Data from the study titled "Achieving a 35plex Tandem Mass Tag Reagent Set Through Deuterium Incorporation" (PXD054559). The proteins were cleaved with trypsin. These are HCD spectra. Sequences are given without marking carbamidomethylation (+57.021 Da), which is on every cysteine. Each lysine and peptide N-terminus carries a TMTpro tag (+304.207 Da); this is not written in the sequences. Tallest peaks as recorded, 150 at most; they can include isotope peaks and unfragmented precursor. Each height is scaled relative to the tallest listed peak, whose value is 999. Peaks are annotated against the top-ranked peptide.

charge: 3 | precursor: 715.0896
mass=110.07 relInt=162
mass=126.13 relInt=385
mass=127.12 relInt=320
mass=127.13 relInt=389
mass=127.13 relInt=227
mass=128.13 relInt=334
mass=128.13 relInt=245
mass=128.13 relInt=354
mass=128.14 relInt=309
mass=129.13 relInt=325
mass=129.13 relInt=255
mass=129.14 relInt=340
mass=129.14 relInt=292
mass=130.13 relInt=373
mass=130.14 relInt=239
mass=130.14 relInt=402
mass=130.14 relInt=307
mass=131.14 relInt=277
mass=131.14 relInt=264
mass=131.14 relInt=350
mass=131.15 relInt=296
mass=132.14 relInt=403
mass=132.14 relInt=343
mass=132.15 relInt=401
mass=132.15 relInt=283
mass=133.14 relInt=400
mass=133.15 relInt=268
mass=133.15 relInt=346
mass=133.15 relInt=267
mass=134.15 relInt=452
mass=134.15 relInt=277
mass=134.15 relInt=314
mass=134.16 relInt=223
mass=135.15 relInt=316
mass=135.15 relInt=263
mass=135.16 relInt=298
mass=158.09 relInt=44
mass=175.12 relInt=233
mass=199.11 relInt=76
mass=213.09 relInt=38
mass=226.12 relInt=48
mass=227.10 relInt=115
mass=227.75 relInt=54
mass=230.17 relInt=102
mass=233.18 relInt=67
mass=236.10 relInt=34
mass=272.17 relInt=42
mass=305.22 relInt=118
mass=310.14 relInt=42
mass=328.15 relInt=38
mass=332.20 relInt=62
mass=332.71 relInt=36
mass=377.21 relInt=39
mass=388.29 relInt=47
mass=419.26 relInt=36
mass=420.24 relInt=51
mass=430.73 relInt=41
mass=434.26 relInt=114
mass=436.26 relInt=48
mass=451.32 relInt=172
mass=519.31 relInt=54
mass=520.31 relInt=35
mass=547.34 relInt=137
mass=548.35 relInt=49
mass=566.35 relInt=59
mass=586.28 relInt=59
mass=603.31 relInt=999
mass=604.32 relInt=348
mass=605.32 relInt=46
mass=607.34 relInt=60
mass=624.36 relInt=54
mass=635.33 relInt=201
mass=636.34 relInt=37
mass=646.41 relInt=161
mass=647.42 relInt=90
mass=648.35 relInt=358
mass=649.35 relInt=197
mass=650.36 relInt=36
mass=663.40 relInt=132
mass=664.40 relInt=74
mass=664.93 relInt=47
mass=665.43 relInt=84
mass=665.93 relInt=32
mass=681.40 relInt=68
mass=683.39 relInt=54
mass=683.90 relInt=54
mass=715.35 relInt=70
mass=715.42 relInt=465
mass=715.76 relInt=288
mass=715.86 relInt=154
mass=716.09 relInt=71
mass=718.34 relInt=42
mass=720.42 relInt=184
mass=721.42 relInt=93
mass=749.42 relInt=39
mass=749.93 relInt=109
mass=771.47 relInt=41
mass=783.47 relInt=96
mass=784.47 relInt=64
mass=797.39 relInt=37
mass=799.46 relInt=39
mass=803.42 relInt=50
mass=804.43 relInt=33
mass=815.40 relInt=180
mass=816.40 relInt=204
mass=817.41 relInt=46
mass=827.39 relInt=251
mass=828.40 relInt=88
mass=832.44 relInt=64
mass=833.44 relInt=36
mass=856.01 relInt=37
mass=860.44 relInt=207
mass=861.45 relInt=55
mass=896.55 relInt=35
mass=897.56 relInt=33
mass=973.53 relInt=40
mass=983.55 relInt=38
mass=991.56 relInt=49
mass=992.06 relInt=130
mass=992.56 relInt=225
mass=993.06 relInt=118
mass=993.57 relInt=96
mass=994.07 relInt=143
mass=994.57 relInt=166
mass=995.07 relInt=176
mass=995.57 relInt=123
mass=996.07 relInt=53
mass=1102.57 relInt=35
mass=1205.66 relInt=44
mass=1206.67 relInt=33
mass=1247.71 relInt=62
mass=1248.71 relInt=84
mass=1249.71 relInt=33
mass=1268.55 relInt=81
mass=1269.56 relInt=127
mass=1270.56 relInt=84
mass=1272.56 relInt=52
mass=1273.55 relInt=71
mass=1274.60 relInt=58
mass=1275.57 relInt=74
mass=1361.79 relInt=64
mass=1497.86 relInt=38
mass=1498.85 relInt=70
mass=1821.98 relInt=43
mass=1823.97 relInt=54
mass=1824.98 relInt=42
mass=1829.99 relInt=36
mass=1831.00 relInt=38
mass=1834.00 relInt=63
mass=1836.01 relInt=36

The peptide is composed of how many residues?
Residues: 13.

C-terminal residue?
Arginine (R).

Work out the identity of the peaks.
y1	175.12
y5	603.31
y6	718.34
y7	815.40
y8	1247.71
y8²⁺	624.36
y10	1497.86
y10²⁺	749.42
b1	434.26
b2	547.34
b3	646.41
b4	783.47
b5	896.55
b6²⁺	664.93
y1-NH3	158.09
y5-NH3	586.28
y7-H2O	797.39
imm H	110.07
tag ion	305.22
tag reporter	126.13
tag reporter	127.12
tag reporter	127.13
tag reporter	127.13
tag reporter	128.13
tag reporter	128.13
tag reporter	128.13
tag reporter	128.14
tag reporter	129.13
tag reporter	129.13
tag reporter	129.14
tag reporter	129.14
tag reporter	130.13
tag reporter	130.14
tag reporter	130.14
tag reporter	130.14
tag reporter	131.14
tag reporter	131.14
tag reporter	131.14
tag reporter	131.15
tag reporter	132.14
tag reporter	132.14
tag reporter	132.15
tag reporter	132.15
tag reporter	133.14
tag reporter	133.15
tag reporter	133.15
tag reporter	133.15
tag reporter	134.15
tag reporter	134.15
tag reporter	134.15
tag reporter	134.16
tag reporter	135.15
tag reporter	135.15
tag reporter	135.16
b2 isotope	548.35
y5 isotope	604.32
y5 2nd isotope	605.32
b3 isotope	647.42
b4 isotope	784.47
b5 isotope	897.56
y8 isotope	1248.71
y8 2nd isotope	1249.71

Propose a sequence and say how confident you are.
ELVHIKPDQSNVR 0.99

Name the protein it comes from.
Solute carrier family 12 member 4 (SLC12A4, Q9UP95), residues 1005 to 1017.

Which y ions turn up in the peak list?
y1, y5, y6, y7, y8 and y10.

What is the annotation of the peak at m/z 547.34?
That peak, m/z 547.34, is b2: the first 2 residues (EL), charge 1+.

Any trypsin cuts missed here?
None.